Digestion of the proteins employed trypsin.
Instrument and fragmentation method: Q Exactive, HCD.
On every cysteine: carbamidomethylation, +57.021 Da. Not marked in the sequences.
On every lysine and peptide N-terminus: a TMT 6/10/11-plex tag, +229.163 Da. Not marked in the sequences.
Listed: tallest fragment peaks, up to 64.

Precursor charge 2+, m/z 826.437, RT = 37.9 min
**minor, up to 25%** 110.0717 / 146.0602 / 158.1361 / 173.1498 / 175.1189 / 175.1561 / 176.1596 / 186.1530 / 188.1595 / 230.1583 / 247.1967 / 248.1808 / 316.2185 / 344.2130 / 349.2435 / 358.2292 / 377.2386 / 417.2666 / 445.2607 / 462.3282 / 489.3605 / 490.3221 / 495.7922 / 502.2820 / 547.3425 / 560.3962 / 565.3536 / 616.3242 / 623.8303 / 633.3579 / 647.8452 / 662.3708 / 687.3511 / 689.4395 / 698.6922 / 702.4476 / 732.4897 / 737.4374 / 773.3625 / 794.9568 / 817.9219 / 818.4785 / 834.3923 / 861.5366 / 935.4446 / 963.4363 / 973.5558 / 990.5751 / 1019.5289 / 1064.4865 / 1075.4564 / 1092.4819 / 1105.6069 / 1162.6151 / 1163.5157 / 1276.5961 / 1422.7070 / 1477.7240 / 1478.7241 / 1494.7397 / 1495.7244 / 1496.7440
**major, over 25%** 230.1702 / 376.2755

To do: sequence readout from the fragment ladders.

Precursor m/z = 826.437, charge = 2+, neutral mass = 1650.859 Da.

y series read C-terminus first; origin at water plus a proton (19.018):
y1 376.2755: +357.2577 = K(+229.16)
y2 489.3605: +113.0850 = L/I
y3 560.3962: +71.0357 = A
y4 689.4395: +129.0433 = E
y5 818.4785: +129.0390 = E
What remains between the final y ion and the whole peptide (MH+)? 833.39 = an open gap

b series read N-terminus first; origin at a proton (1.007):
b1 344.2130: +343.2057 = N with the terminal +229.16
b2 445.2607: +101.0477 = T
b3 502.2820: +57.0213 = G
b4 616.3242: +114.0422 = N
b ion 834.3923: +218.0681 = a gap, perhaps A + M(+15.99), or M + S
b ion 963.4363: +129.0440 = E
b ion 1092.4819: +129.0456 = E
b ion 1163.5157: +71.0338 = A
b ion 1276.5961: +113.0804 = L/I
Delta mass, final b ion to full peptide (MH+ minus water): 357.26 = K(+229.16)

Partial sequence: NTGN(218.0681 Da)EEALK. L = Leu or Ile.

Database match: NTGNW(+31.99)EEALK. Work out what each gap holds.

218.0681 Da is W(+31.99), whose residues add up to 218.069.
Whole peptide: calculated 1650.862 Da, measured 1650.859.

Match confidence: 0.90
Peaks accounted for:
- 376.2755: y1
- 489.3605: y2
- 560.3962: y3
- 689.4395: y4
- 818.4785: y5
- 344.2130: b1
- 445.2607: b2
- 502.2820: b3
- 616.3242: b4
- 834.3923: b5
- 963.4363: b6
- 1092.4819: b7
- 1163.5157: b8
- 1276.5961: b9
- 1019.5289: y6-NH3
- 1075.4564: b7-NH3
- 316.2185: a1
- 417.2666: a2
- 935.4446: a6
- 1064.4865: a7
- 817.9219: precursor-NH3 2+
- 230.1702: tag ion